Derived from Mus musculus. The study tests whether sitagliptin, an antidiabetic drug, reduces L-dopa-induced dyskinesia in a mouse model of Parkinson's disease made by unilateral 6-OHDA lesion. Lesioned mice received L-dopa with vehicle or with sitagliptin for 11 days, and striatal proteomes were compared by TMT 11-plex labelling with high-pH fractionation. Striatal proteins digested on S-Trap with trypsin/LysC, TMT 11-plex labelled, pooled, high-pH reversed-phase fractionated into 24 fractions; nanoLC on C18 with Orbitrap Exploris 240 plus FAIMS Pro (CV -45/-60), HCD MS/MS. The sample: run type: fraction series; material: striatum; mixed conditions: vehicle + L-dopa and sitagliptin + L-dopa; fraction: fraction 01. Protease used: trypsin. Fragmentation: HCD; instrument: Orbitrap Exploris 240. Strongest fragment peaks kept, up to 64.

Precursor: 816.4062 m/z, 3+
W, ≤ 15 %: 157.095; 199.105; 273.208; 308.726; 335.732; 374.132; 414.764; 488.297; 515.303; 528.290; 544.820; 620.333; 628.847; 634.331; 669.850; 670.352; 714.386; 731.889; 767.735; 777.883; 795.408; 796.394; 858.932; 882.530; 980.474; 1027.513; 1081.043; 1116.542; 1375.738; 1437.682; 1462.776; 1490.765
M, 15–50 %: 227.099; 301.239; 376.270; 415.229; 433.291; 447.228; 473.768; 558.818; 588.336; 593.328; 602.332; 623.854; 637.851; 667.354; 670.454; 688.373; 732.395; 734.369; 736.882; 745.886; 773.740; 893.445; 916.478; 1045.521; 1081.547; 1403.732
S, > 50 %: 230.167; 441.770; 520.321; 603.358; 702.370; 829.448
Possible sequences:
1. [TMT6plex]-M[Oxidation]K[TMT6plex]PDFSSAESPEM[Oxidation]SGK[TMT6plex] [0.99]
Modifications: a TMT 6/10/11-plex tag on the N-terminus, oxidation on M1, a TMT 6/10/11-plex tag on K2, oxidation on M13 and a TMT 6/10/11-plex tag on K16; Theoretical neutral mass: 2446.2328 Da; Precursor mass error: -14.7 ppm; Matched intensity: 51%; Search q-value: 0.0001; Protein match: Dehydrogenase/reductase SDR family member 1 (Dhrs1, Q99L04); Residues: 219-234; Residues whose order the peaks leave open: M1-D4, F5-S7
Ion assignments:
ion	m/z
y6-CH4SO	829.448
y3	520.321
y4-CH4SO	603.358
cleaved tag	230.167
y2	433.291
y7-CH4SO	916.478
y5-CH4SO	732.395
b4^2	473.768
y4	667.354
y6	893.445
b9^2	734.369
y6^2	447.228
b2-CH4SO	670.454
y1	376.270
y8-CH4SO	1045.521
b9-CH4SO	1403.732
y6-CH4SO^2	415.229
b7^2	634.331
b4-CH4SO	882.530
b10^2	777.883
b10-CH4SO	1490.765
y12-CH4SO	1437.682
b8^2 iso1	670.352
b8^2	669.850
y7	980.474
PEM[Oxidation] internal	374.132
y5	796.394